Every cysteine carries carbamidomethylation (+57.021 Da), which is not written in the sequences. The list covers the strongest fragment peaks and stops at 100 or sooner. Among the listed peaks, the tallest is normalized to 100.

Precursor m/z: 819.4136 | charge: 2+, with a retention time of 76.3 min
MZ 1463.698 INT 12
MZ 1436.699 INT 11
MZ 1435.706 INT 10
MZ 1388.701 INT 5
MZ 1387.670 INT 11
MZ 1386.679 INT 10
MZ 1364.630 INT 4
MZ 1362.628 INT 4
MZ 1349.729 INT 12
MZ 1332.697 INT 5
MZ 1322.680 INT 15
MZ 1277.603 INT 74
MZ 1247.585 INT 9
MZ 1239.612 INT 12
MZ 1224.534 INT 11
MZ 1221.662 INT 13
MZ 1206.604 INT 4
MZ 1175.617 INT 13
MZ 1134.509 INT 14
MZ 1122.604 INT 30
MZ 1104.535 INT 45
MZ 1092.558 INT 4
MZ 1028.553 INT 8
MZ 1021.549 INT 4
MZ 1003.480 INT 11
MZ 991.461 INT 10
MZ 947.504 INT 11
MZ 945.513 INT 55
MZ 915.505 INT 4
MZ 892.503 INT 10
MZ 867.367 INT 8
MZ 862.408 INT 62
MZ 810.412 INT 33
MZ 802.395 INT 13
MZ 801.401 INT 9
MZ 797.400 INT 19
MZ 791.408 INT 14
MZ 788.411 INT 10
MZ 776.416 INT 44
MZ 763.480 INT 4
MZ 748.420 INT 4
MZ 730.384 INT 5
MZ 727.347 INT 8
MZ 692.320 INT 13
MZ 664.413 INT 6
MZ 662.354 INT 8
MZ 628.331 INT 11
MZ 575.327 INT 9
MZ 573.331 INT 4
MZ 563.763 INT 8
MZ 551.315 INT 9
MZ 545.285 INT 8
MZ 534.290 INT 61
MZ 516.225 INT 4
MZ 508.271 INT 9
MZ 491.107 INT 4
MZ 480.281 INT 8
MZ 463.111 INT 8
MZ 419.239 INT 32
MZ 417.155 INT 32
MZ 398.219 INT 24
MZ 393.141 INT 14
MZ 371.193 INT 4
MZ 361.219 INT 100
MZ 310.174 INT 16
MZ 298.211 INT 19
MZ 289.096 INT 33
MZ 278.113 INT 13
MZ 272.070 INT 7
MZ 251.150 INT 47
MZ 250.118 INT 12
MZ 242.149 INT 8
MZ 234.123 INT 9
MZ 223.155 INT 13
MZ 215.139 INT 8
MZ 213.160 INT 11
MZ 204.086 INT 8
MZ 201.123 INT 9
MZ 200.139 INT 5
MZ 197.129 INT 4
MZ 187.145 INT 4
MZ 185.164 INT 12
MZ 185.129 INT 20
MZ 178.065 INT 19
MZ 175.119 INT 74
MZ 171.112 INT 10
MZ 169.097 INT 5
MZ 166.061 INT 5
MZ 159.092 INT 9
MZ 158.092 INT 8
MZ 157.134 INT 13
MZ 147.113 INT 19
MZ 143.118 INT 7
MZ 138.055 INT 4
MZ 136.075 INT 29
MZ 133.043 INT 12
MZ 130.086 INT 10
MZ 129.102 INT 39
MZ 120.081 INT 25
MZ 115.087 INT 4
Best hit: CQQVTEEVLAAVYK (0.99)
Formula: C71H116N18O24S
Calculated monoisotopic mass: 1636.8131 Da
Bonds covered: 11 of 13
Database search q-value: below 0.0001
Source protein: Fructose-bisphosphate aldolase (100118253, A0A7M7Q3V4)
Precursor neutral mass: 1636.813 Da
Order taken from the database: C1-Q2, A11-V12
Explained peaks:
y5-NH3	534.290
y1-H2O	129.102
p-H2O²⁺	810.412
b2	289.096
b3	417.155
y10	1122.604
immonium Y	136.075
y1	147.113
y2	310.174
y11	1221.662
y12	1349.729
a1	133.043
y8	892.503
y1-NH3	130.086
y5	551.315
y4	480.281
AAV internal	242.149
b2-NH3	272.070
y6	664.413
y13-H2O²⁺	730.384
y12-NH3	1332.697
y7	763.480
y9	1021.549
b4	516.225
Likely co-fragmented peptide: NYDIMSNIDYYTK (2+), giving b2 278.113, b3 393.141, y6 802.395, y9 1134.509, y11 1362.628

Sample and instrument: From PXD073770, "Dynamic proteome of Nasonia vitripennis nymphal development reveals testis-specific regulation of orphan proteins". The sample was prepared from Nasonia vitripennis. Proteomic profiling of heads, legs and testes of Nasonia vitripennis males across four successive pupal stages (white, red-eyed white, bicolor, black nymph), with a focus on testis differentiation. Each tissue and stage was sampled as three independent pools of 64 wasps. Digest: trypsin. Spectra were acquired on Q Exactive HF.